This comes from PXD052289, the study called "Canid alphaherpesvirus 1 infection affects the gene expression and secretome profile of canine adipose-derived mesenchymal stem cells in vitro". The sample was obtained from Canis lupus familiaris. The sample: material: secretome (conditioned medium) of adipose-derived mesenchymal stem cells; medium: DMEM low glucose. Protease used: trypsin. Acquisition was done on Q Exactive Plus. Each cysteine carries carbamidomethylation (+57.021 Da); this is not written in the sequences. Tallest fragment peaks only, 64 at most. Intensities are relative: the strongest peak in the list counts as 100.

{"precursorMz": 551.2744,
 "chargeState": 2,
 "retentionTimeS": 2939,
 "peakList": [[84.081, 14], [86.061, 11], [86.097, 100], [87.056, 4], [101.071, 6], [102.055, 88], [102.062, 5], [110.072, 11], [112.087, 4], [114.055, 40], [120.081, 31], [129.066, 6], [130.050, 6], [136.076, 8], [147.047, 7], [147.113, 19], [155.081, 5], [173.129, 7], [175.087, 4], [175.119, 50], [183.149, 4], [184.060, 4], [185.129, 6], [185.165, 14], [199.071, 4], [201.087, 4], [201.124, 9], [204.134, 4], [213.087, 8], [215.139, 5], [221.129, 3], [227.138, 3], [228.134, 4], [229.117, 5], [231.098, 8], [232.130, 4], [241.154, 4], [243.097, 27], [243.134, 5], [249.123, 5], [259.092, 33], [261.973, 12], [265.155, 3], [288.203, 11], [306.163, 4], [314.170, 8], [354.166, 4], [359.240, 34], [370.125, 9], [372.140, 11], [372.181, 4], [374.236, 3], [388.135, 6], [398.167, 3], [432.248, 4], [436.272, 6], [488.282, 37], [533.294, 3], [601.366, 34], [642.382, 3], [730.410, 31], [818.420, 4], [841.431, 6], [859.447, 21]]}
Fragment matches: {"a1": 86.061, "imm(L/I)": 86.097, "imm(E)": 102.055, "imm(R-NH3)": 112.087, "b1": 114.055, "y1": 175.119, "int. AL": 185.129, "int. EA": 201.087, "int. EL-CO": 215.139, "int. EE-CO": 231.098, "b2": 243.097, "int. EL": 243.134, "int. EE": 259.092, "y2": 288.203, "int. LEA": 314.170, "y3": 359.240, "int. EEE-H2O": 370.125, "b3": 372.140, "int. EEE": 388.135, "y4": 488.282, "y5": 601.366, "y6": 730.410, "y7": 859.447}
Candidates: {"[Acetyl]-AEEELEALR": "secure, 99%"}
Molecular formula: C46H76N12O19 | Monoisotopic mass: 1100.5350 Da | Intensity explained: 68% | Bond coverage: 8 of 8 | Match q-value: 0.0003 | Protein match: Programmed cell death protein 5 (PDCD5, A0A8C0R9J7) | Protein positions: 2-10 | Neutral mass: 1100.534 Da | Residues the ladder does not order: none